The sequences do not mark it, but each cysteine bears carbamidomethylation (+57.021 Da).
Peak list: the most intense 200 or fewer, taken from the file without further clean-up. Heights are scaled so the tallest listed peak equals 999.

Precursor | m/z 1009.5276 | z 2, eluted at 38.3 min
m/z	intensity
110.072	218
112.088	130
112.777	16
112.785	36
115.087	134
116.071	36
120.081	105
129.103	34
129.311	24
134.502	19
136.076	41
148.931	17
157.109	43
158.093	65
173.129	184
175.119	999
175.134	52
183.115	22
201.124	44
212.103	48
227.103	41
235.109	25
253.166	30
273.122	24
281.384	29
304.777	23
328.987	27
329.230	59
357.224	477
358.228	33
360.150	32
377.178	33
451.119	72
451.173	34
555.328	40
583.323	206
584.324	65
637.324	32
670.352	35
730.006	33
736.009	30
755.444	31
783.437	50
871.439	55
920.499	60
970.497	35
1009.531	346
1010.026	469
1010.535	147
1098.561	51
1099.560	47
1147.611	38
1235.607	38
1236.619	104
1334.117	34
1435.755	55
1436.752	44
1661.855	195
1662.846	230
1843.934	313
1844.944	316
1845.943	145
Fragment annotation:
175.119: y1+
377.178: y3+
637.324: y5+
871.439: y7+
970.497: y8+
1098.561: y9+
1235.607: y10+
1435.755: y12+
1661.855: y14+
201.124: b2+
357.224: b3+
583.323: b5+
670.352: b6+
783.437: b7+
920.499: b8+
1147.611: b10+
1843.934: b16+
157.109: y1-H2O+
158.093: y1-NH3+
273.122: y2-NH3+
360.150: y3-NH3+
183.115: b2-H2O+
173.129: a2+
329.230: a3+
555.328: a5+
755.444: a7+
1009.531: precursor++
227.103: internal PE
235.109: internal SF
110.072: imm. H
112.088: imm. R-NH3
120.081: imm. F
358.228: b3+ isotope
584.324: b5+ isotope
1010.026: precursor++ isotope
1010.535: precursor++ 2nd isotope
1099.560: y9+ isotope
1436.752: y12+ isotope
1662.846: y14+ isotope
1844.944: b16+ isotope
1845.943: b16+ 2nd isotope
Interpretation: SLRPESLHQVSFLFSDR
Conf.: 99%
Modifications: none
Molecular formula: C90H140N26O27
Theoretical neutral mass: 2017.0381 Da
Error: +1.2 ppm
Intensity explained: 86%
Cleavages seen: 11 of 16
Protein match: Catalase (CAT, P04040)
Position in protein: 187-203
Order not fixed by the main ion series: S1-L2, P4-E5, S11-F12, L13-F14, S15-D16

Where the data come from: The sample material stems from Homo sapiens. Precursors were fragmented using HCD.